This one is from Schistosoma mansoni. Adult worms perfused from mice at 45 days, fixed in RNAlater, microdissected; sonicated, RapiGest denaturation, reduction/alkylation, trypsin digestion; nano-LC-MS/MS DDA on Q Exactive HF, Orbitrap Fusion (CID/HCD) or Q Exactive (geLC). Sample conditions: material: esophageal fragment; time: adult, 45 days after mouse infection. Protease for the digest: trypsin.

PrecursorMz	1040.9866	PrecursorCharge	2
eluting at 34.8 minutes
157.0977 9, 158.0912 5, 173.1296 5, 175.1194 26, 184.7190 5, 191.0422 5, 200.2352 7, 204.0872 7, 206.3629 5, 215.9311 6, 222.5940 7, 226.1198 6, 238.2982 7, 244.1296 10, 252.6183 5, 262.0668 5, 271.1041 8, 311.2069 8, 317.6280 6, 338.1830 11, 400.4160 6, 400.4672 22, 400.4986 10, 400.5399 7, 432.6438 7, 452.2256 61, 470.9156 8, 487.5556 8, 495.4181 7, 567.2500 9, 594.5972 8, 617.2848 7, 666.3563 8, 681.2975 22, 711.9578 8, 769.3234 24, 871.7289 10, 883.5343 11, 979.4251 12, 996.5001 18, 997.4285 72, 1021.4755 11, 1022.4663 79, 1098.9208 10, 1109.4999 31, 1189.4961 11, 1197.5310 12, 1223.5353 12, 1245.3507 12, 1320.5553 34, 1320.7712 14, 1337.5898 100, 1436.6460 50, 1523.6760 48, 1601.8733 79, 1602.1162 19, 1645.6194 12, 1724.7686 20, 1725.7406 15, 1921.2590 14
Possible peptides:
1. VGSINSSVNNSNNLNDNYR	confident
Modifications: none
Chemical formula: C83H133N29O34
Share of listed intensity explained: 49%
Protein match: WH2 domain-containing protein (A0A5K4EZQ8)
Organism: Schistosoma mansoni
Neutral mass: 2079.959 Da
Peak annotations: 157.0977 = b2, 158.0912 = y1-NH3, 175.1194 = y1, 226.1198 = b3-H2O, 244.1296 = b3, 338.1830 = y2, 452.2256 = y3, 567.2500 = y4, 681.2975 = y5, 1022.4663 = y8, 1109.4999 = y9, 1223.5353 = y10, 1320.5553 = y11-NH3, 1337.5898 = y11, 1436.6460 = y12, 1523.6760 = y13, 1724.7686 = y15